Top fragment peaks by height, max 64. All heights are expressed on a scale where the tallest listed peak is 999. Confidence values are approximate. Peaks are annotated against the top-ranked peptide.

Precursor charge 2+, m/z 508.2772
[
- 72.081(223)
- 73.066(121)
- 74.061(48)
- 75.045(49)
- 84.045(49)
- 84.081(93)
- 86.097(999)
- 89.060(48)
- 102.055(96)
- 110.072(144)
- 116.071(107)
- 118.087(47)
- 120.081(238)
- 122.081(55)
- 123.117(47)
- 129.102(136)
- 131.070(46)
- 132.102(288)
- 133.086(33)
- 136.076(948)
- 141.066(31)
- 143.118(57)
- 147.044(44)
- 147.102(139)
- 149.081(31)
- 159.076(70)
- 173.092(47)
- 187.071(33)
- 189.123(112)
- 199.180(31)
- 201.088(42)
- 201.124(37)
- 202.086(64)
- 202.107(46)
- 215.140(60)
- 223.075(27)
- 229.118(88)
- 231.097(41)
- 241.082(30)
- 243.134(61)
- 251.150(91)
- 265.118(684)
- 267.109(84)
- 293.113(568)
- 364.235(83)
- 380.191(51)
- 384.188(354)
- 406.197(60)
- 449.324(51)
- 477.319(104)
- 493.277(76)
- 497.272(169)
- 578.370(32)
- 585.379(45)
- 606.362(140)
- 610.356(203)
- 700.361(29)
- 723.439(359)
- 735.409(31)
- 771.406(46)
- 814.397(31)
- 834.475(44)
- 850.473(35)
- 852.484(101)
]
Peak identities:
  86.097 L/I immonium
  136.076 Y immonium
  265.118 a(2)
  293.113 b(2)
  723.439 y(6)
  384.188 y(3)
  132.102 y(1)
  610.356 y(5)
  497.272 y(4)
  110.072 H immonium
  477.319 int. ILIH
  852.484 y(7)
  102.055 E immonium
  251.150 int. IH
  229.118 y(2)-H2O
  364.235 int. LIH
  243.134 int. EI
  215.140 int. EI-CO
  406.197 b(3)
  84.045 E-H2O immonium
  834.475 y(7)-H2O
Top hit: YEILIHDL (confidence 0.55); else YEILLHEV (confidence 0.45)
More than one sequence is compatible with the scan.
Measured neutral mass: 1014.540 Da

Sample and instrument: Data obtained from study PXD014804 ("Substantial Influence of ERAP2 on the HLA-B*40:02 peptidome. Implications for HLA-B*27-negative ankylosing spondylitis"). The sample derives from Homo sapiens. Conditions of this sample: strain: HMy2.C1R transfected with HLA-B*40:02; material: B lymphoblastoid cells; extract: HLA class I-bound peptides (W6/32 immunoaffinity, acid elution). Digestion: none; peptides measured without protease treatment. Acquisition: HCD on Q Exactive.